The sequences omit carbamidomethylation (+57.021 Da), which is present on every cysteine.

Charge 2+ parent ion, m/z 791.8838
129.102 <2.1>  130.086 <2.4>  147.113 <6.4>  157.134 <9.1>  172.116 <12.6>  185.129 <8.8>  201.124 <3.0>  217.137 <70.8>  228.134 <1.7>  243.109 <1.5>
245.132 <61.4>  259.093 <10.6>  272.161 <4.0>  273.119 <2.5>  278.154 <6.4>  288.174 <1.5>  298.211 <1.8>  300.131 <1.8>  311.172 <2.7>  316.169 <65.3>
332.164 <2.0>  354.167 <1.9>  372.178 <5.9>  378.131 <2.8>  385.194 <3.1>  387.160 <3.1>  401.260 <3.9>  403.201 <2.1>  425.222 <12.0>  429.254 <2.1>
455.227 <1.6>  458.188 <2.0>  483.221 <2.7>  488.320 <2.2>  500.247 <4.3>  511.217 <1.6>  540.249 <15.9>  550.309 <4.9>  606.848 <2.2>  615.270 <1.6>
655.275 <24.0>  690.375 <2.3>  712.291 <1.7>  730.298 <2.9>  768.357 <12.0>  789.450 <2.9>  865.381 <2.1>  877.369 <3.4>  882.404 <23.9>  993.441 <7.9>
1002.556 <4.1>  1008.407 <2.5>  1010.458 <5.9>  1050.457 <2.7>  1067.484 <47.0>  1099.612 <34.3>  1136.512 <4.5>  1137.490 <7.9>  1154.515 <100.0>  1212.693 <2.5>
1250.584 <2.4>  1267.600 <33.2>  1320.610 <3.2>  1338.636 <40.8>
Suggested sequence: MLALSGQNIDDFMK, probability 99%
Elemental formula: C68H111N17O22S2
Calculated monoisotopic mass: 1581.7531 Da
Bond coverage: 12 of 13
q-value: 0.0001
Residues the ladder does not order: M1-L2
Matched peaks: [(147.113, "y1 +K"), (278.154, "y2 +M"), (425.222, "y3 +F"), (540.249, "y4 +D"), (655.275, "y5 +D"), (768.357, "y6 +I"), (882.404, "y7 +N"), (1010.458, "y8 +Q"), (1067.484, "y9 +G"), (1154.515, "y10 +S"), (1267.600, "y11 +L"), (1338.636, "y12 +A"), (245.132, "b2 +ML"), (316.169, "b3 +A"), (429.254, "b4 +L"), (129.102, "y1-H2O"), (130.086, "y1-NH3"), (865.381, "y7-NH3"), (993.441, "y8-NH3"), (1050.457, "y9-NH3"), (1136.512, "y10-H2O"), (1137.490, "y10-NH3"), (1250.584, "y11-NH3"), (217.137, "a2"), (288.174, "a3"), (401.260, "a4"), (157.134, "internal-LA-CO"), (185.129, "internal-LA"), (201.124, "internal-LS"), (228.134, "internal-NI"), (243.109, "internal-QN"), (272.161, "internal-ALS"), (273.119, "internal-SGQ"), (298.211, "internal-LAL"), (300.131, "internal-GQN"), (378.131, "internal-DDF"), (387.160, "internal-SGQN"), (458.188, "internal-NIDD")]

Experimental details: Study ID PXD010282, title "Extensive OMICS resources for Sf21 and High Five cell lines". The study covers Spodoptera frugiperda and Trichoplusia ni. Sample conditions: strain: High Five; material: cells; extract: tryptic peptides, high pH reversed-phase prefractionated; method: MaxQuant Andromeda peak list, HCD FTMS. The proteins underwent trypsin digestion. Multiply charged fragments may be listed at their singly charged m/z, since the data were charge-deconvoluted.